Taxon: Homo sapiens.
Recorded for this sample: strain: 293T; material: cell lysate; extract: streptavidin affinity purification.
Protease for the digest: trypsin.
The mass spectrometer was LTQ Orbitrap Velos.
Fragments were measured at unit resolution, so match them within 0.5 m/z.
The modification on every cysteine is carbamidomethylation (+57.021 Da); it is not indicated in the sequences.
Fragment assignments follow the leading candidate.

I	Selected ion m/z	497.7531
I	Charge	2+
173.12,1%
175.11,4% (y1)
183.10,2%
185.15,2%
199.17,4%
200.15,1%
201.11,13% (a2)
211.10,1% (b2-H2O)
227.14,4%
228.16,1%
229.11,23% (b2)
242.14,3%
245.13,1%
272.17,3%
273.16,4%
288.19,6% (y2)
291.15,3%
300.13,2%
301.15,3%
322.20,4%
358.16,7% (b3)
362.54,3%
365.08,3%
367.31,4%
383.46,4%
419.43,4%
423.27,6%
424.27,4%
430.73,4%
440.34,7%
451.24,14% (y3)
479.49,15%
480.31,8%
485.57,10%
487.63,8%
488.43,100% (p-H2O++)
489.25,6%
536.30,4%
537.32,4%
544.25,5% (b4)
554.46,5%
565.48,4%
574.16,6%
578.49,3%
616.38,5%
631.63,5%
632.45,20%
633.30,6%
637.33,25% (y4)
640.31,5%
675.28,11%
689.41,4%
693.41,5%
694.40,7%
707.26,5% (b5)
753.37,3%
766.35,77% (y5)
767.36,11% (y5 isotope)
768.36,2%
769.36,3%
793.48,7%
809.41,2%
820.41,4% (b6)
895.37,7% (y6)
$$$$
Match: VEEWYIR - 99%
Mods: none
Chemical formula: C47H67N11O13
Theoretical neutral mass: 993.4920 Da
Precursor error: -0.3 ppm
Share of listed intensity explained: 56%
Bonds covered: 6 of 6
Precursor neutral mass: 993.492 Da
Specificity: one end was not made by the enzyme
Order not fixed by the main ion series: none